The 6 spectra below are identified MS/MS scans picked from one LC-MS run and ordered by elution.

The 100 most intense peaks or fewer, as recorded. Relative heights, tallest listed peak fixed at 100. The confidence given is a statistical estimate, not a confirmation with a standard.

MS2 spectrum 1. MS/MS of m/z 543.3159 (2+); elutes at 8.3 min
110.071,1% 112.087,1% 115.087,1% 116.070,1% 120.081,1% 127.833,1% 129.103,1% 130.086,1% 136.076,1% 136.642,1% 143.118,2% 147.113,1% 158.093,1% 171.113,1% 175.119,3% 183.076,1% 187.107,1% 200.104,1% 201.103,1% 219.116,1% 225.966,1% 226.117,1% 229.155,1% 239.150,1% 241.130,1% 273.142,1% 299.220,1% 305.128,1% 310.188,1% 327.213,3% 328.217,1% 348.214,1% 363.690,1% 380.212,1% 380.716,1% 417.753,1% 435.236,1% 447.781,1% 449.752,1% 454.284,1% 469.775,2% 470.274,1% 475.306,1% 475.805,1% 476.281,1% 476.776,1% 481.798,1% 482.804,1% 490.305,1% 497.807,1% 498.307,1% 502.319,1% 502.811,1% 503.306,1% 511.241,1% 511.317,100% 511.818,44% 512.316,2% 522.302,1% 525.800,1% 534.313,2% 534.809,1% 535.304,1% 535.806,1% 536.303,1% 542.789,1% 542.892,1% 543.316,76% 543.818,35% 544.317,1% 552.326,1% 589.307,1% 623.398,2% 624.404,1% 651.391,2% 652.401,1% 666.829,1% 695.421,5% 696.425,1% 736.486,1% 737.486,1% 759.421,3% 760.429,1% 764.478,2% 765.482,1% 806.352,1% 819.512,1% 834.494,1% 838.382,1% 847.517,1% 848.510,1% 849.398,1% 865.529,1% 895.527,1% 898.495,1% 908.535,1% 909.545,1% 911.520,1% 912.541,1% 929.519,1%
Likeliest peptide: AVRPQVLM(+15.99)R, probable
Intensity explained: 90%; Species: Scophthalmus maximus; Neutral mass: 1084.617 Da
Identified fragments: 511.317 prec-CH4SO++, 543.316 prec++, 511.818 prec-CH4SO++ isotope, 543.818 prec++ isotope, 695.421 y6-CH4SO, 175.119 y1, 327.213 b3, 759.421 y6, 764.478 b7, 623.398 a6, 534.313 y4, 143.118 a2, 512.316 prec-CH4SO++ 2nd isotope, 651.391 b6, 171.113 b2, 847.517 b8-CH4SO, 696.425 y6-CH4SO isotope, 911.520 b8, 544.317 prec++ 2nd isotope, 736.486 a7, 112.087 R-NH3 immonium, 760.429 y6 isotope, 898.495 y7-NH3, 158.093 y1-NH3, 765.482 b7 isotope, 305.128 y2-NH3, 310.188 b3-NH3, 299.220 a3, 449.752 y7-NH3++, 348.214 y6-CH4SO++, 380.212 y6++, 552.326 b5, 328.217 b3 isotope, 737.486 a7 isotope, 624.404 a6 isotope, 435.236 y3, 380.716 y6++ isotope, 535.304 b5-NH3

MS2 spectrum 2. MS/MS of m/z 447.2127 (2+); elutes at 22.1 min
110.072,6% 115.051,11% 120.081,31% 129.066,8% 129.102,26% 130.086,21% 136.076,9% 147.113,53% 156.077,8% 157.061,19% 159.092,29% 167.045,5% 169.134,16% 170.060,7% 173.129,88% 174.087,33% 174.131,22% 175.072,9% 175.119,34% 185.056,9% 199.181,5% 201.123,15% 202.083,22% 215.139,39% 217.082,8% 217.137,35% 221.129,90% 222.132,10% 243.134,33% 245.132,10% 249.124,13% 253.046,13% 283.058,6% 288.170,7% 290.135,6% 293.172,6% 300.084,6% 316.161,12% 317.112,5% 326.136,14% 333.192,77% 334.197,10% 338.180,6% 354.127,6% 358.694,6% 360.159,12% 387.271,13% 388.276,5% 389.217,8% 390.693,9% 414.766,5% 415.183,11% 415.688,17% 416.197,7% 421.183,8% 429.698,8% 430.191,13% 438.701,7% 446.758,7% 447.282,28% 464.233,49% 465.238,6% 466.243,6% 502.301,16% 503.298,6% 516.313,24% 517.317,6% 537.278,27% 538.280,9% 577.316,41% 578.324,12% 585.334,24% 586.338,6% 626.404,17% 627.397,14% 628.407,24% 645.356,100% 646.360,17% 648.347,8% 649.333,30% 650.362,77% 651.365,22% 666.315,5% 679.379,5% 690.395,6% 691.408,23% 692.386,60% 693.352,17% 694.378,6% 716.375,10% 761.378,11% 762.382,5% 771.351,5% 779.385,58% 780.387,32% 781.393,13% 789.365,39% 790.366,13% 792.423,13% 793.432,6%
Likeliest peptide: NSDLMWK, confident
Intensity explained: 22%; Neutral mass: 892.411 Da
Identified fragments: 333.192 y2, 147.113 y1, 464.233 y3, 577.316 y4, 174.087 a2, 159.092 W immonium, 129.102 y1-H2O, 202.083 b2, 130.086 y1-NH3, 430.191 b4, 578.324 y4 isotope, 360.159 int DLM, 334.197 y2 isotope, 185.056 b2-NH3, 438.701 prec-NH3++, 465.238 y3 isotope, 300.084 b3-NH3, 317.112 b3

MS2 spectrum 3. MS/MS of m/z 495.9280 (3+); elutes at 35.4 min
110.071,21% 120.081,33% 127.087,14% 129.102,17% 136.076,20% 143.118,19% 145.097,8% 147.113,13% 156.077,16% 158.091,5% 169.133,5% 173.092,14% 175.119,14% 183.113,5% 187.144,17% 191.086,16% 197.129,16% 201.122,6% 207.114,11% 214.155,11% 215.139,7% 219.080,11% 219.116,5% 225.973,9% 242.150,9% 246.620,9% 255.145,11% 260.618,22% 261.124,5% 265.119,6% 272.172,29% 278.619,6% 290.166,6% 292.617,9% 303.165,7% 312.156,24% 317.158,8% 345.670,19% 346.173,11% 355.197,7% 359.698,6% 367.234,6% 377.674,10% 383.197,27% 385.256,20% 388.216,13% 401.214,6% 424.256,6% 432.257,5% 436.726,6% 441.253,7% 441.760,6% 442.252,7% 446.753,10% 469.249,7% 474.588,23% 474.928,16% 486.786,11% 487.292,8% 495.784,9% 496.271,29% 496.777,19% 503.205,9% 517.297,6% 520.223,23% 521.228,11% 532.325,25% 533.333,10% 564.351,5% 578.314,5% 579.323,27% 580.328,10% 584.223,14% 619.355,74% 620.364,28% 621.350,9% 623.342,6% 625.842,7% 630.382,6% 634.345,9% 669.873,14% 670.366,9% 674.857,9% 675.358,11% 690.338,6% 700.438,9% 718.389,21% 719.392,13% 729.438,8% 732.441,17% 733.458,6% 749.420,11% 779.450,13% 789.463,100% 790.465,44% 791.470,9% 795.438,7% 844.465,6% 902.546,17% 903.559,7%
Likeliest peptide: M(+15.99)ANNHIGISFIPR, confident
Intensity explained: 42%; Neutral mass: 1484.762 Da
Identified fragments: 789.463 y7, 619.355 y5, 790.465 y7 isotope, 120.081 F immonium, 272.172 y2, 620.364 y5 isotope, 532.325 y4, 520.223 b5-CH4SO, 110.071 H immonium, 385.256 y3, 732.441 y6, 902.546 y8, 191.086 a2, 175.119 y1, 669.873 y12++, 584.223 b5, 521.228 b5-CH4SO isotope, 219.080 b2, 255.145 y2-NH3, 533.333 y4 isotope, 634.345 y11++, 292.617 b5++, 791.470 y7 2nd isotope, 625.842 y11-NH3++, 690.338 b7-CH4SO, 158.091 y1-NH3

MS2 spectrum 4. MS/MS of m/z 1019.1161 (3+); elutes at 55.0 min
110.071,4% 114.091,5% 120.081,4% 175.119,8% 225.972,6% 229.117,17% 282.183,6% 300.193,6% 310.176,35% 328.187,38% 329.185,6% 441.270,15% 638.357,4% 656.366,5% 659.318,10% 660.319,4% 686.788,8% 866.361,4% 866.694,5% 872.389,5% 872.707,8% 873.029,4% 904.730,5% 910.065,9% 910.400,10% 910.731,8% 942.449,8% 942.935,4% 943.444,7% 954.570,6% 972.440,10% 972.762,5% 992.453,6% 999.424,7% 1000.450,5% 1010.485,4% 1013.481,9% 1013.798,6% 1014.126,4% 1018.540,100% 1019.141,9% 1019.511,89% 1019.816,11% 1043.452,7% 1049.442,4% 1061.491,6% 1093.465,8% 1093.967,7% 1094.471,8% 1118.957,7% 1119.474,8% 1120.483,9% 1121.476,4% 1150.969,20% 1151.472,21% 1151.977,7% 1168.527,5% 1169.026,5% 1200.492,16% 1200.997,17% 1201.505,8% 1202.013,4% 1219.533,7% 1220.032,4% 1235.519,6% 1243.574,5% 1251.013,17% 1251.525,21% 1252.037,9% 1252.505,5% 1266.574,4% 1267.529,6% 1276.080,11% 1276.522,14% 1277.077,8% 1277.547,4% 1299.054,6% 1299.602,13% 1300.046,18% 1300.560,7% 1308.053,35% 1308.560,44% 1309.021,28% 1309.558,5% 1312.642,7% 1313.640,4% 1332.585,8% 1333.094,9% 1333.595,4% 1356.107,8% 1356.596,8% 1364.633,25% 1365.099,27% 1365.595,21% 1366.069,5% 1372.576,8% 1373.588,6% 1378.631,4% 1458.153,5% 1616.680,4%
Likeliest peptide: (+42.01)-VSVINTVDTSHEDMIHDAQM(+15.99)DYYGTR, confident
Intensity explained: 43%; Neutral mass: 3054.326 Da
Identified fragments: 1308.560 y11-CH4SO, 328.187 b3, 1308.053 y22++, 310.176 b3-H2O, 1151.472 y19++ isotope, 1251.525 y21++ isotope, 1150.969 y19++, 229.117 b2, 1251.013 y21++, 1200.997 y20++ isotope, 1200.492 y20++, 441.270 b4, 659.318 y5, 910.400 y23+++ isotope, 1120.483 y9, 910.065 y23+++, 1093.465 y18++, 686.788 y11++, 910.731 y23+++ 2nd isotope, 1372.576 y11, 175.119 y1, 1094.471 y18++ 2nd isotope, 1201.505 y20++ 2nd isotope, 1093.967 y18++ isotope, 1151.977 y19++ 2nd isotope, 999.424 y16++, 1235.519 y10, 1373.588 y11 isotope, 1299.054 y22-H2O++, 329.185 int INT, 300.193 a3, 656.366 b6, 114.091 a1, 1309.558 y11-CH4SO isotope, 1202.013 y20++ 3rd isotope, 866.361 y14++, 660.319 y5 isotope, 1616.680 y13, 1049.442 y8, 110.071 H immonium, 638.357 b6-H2O

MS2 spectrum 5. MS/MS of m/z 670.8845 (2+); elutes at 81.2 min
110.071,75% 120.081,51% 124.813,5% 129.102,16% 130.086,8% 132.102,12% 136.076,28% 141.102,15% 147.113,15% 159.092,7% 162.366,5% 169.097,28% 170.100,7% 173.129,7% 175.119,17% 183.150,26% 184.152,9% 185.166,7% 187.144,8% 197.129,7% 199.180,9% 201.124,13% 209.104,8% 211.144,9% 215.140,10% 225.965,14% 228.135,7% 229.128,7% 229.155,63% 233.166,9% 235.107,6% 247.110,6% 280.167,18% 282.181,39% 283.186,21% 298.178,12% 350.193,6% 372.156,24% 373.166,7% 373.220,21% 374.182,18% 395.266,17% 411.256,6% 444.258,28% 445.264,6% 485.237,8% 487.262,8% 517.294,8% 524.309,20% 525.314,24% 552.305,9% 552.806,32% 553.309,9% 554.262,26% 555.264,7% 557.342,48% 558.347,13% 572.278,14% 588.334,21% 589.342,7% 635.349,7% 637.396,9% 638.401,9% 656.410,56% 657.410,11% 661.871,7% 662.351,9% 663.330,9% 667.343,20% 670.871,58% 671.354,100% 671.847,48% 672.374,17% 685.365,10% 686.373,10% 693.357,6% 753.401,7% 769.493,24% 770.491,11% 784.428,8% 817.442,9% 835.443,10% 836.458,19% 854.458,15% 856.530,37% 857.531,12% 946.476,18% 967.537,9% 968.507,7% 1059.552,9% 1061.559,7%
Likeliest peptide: (-17.03)-QYPLSLVLAPTR, confident
Intensity explained: 32%; Neutral mass: 1339.754 Da
Identified fragments: 656.410 y6, 557.342 y5, 282.181 int LAP, 856.530 y8, 136.076 Y immonium, 444.258 y4, 554.262 b5-H2O, 372.156 b3, 769.493 y7, 373.220 y3, 667.343 b6-H2O, 280.167 int PLS-H2O, 175.119 y1, 572.278 b5, 558.347 y5 isotope, 857.531 y8 isotope, 298.178 int PLS, 657.410 y6 isotope, 770.491 y7 isotope, 685.365 b6, 485.237 b4, 784.428 b7, 661.871 prec-H2O++, 555.264 b5-H2O isotope, 445.264 y4 isotope, 247.110 a2

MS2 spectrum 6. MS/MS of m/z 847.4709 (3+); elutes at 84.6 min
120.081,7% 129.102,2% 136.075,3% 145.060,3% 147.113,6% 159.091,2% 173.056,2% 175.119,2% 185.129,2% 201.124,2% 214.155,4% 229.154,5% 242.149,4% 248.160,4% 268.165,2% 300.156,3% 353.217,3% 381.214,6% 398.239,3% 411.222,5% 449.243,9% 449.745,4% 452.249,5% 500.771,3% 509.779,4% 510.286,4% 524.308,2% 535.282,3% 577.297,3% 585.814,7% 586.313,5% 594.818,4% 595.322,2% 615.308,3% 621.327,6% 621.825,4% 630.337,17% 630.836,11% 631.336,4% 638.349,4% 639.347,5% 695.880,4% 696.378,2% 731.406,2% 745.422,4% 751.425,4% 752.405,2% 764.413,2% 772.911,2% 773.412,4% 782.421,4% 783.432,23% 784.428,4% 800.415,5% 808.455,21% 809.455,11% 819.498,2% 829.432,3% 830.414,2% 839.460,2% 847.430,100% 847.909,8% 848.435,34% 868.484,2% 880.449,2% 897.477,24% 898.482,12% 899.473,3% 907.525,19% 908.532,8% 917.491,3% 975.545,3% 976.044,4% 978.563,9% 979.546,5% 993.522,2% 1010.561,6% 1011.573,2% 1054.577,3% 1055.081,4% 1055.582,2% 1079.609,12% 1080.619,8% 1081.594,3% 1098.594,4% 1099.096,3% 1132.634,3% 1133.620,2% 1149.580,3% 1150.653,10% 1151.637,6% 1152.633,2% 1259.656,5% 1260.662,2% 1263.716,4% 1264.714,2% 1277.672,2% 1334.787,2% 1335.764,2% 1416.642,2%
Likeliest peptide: QIGVAYITATSTALATAVGLNLYTK, confident
Intensity explained: 32%; Species: Scophthalmus maximus; Neutral mass: 2539.391 Da
Identified fragments: 808.455 y7, 907.525 y8, 1079.609 y10, 809.455 y7 isotope, 1150.653 y11, 978.563 y9, 908.532 y8 isotope, 1080.619 y10 isotope, 621.327 y5-NH3, 147.113 y1, 381.214 b4-NH3, 411.222 y3, 1259.656 b13-H2O, 452.249 b5-NH3, 751.425 y6, 214.155 a2, 638.349 y5, 1263.716 y12, 242.149 b2, 745.422 b7, 248.160 y2, 917.491 b9, 136.075 Y immonium, 829.432 b8-NH3, 1132.634 y11-H2O, 398.239 b4, 615.308 b6-NH3, 1277.672 b13, 524.308 y4, 129.102 y1-H2O, 839.460 y17-NH3++, 1133.620 y11-NH3, 1260.662 b13-H2O isotope, 185.129 int AL, 1334.787 y13, 1264.714 y12 isotope

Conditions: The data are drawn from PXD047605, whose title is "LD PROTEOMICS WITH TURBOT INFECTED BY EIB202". Sample: Scophthalmus maximus. Experimental condition: material: liver lipid droplets; time: 48 hours post-injection; treatment: PBS injection (control). Protease for the digest: trypsin. The instrument in this experiment was Q Exactive HF; ions were fragmented by HCD.